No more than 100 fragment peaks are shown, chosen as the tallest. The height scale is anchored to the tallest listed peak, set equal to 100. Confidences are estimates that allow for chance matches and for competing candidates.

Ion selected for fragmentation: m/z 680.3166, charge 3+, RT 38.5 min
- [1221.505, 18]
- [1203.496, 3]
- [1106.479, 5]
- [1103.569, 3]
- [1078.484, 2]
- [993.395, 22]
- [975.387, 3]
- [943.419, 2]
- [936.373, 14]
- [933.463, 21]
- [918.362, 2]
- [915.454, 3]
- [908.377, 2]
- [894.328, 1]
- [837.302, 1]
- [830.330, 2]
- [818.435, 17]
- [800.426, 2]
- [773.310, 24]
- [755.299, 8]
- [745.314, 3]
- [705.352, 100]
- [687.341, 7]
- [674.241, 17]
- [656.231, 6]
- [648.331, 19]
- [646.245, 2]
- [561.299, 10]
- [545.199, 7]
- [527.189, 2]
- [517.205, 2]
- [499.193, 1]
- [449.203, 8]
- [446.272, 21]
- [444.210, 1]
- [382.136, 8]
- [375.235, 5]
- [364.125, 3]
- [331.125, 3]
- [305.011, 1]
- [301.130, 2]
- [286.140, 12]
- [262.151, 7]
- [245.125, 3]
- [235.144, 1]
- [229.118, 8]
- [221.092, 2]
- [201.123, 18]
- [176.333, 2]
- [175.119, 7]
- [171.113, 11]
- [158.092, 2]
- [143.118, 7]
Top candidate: EDHYEVYGLDIGSDAISR 99%
Precursor mass error: +0.0 ppm
Matched intensity: 97%
Cleavages seen: 15 of 17
Observed mass: 2037.928 Da
Order not fixed by the main ion series: E1-H3
Peak labels: internal GL-CO (143.118), y1-NH3 (158.092), internal GL (171.113), y1 (175.119), internal IS (201.123), internal YG (221.092), internal EV (229.118), y2-NH3 (245.125), y2 (262.151), internal GLD (286.140), internal HY (301.130), internal GSDA (331.125), b3-H2O (364.125), y3 (375.235), b3 (382.136), y4 (446.272), internal EVYG (449.203), a4 (517.205), b4-H2O (527.189), b4 (545.199), y5 (561.299), a5 (646.245), y6 (648.331), b5-H2O (656.231), b5 (674.241), y7-H2O (687.341), y7 (705.352), a6 (745.314), b6-H2O (755.299), b6 (773.310), y8-H2O (800.426), y8 (818.435), a7 (908.377), y9-H2O (915.454), b7-H2O (918.362), y9 (933.463), b7 (936.373), b8-H2O (975.387), b8 (993.395), a9 (1078.484), y11 (1103.569), b9 (1106.479), b10-H2O (1203.496), b10 (1221.505)

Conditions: Enzymatic digestion was performed using trypsin. The mass spectrometer used was Q Exactive HF, with HCD as the fragmentation method.